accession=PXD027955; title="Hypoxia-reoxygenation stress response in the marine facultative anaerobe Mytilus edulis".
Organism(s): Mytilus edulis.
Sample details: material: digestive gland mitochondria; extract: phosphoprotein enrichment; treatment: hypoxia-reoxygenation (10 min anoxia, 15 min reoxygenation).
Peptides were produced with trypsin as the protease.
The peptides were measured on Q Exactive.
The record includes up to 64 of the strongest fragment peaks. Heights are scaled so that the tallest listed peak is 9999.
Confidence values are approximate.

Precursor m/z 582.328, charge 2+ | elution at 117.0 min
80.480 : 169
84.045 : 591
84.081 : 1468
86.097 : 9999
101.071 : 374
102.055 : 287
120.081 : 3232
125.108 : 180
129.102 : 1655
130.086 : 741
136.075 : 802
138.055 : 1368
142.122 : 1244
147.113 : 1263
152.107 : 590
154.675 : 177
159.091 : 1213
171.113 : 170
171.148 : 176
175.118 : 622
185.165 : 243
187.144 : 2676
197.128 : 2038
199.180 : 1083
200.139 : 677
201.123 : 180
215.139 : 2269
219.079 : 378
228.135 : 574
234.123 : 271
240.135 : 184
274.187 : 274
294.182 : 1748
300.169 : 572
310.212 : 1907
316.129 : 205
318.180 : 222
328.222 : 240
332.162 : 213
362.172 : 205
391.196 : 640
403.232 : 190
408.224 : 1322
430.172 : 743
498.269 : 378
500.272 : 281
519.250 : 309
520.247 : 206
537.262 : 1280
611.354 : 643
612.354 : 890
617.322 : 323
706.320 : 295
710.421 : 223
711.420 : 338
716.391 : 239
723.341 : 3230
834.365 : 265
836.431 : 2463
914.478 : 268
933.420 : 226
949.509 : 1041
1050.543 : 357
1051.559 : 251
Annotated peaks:
immonium E-H2O 84.045
immonium K-NH3 84.081
immonium L/I 86.097
immonium E 102.055
immonium F 120.081
y1-H2O 129.102
y1-NH3 130.086
y1 147.113
immonium W 159.091
a2 187.144
b2-H2O 197.128
b2 215.139
y2 294.182
int LW 300.169
b3-H2O 310.212
int WE 316.129
b3 328.222
y5^2+ 362.172
y3-NH3 391.196
y3 408.224
int WEN 430.172
y4-H2O 519.250
y4-NH3 520.247
y4 537.262
y5-NH3 706.320
y5 723.341
y6 836.431
y7 949.509
y8 1050.543
Likeliest peptide: LTLLWENFK [99%]
Monoisotopic mass: 1162.6386 Da | Matched intensity: 75% | Bond coverage: 8 of 8 | Species: Mytilus edulis | Order not fixed by the main ion series: none
Apparently also in the isolation window: AM(+15.99)IEKDEVVVIGFFK, 3+, precursor 580.98. Ions: b2 219.079, b3 332.162, y4 498.269, y5 611.354, y6 710.421